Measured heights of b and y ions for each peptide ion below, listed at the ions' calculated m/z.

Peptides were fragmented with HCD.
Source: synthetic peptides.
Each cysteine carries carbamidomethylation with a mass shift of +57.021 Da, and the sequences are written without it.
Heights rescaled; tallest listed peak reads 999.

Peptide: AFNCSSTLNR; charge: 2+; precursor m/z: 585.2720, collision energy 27
175.119(120) (y1)
219.113(519) (b2)
289.162(220) (y2)
333.156(260) (b3)
402.246(170) (y3)
419.198(130) (y7 2+)
476.219(549) (y8 2+)
493.186(110) (b4)
503.294(290) (y4)
549.753(140) (y9 2+)
590.326(569) (y5)
677.358(959) (y6)
837.388(799) (y7)
951.431(999) (y8)

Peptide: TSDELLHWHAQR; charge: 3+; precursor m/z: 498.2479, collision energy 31
175.119(170) (y1)
189.087(340) (b2)
256.140(30) (y4 2+)
303.178(80) (y2)
304.114(50) (b3)
349.180(70) (y5 2+)
374.215(280) (y3)
417.710(559) (y6 2+)
433.157(30) (b4)
474.252(330) (y7 2+)
511.274(549) (y4)
530.794(280) (y8 2+)
546.241(10) (b5)
595.315(380) (y9 2+)
652.828(999) (y10 2+)
696.344(899) (y11 2+)
697.353(919) (y5)
796.384(20) (b7)
834.412(490) (y6)
947.496(140) (y7)
1060.580(20) (y8)

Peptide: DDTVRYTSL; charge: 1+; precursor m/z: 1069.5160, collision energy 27
332.109(70) (b3)
431.177(30) (b4)
587.278(140) (b5)
639.346(40) (y5)
738.414(40) (y6)
750.342(30) (b6)
839.462(999) (y7)
851.389(40) (b7)
938.421(60) (b8)
954.489(609) (y8)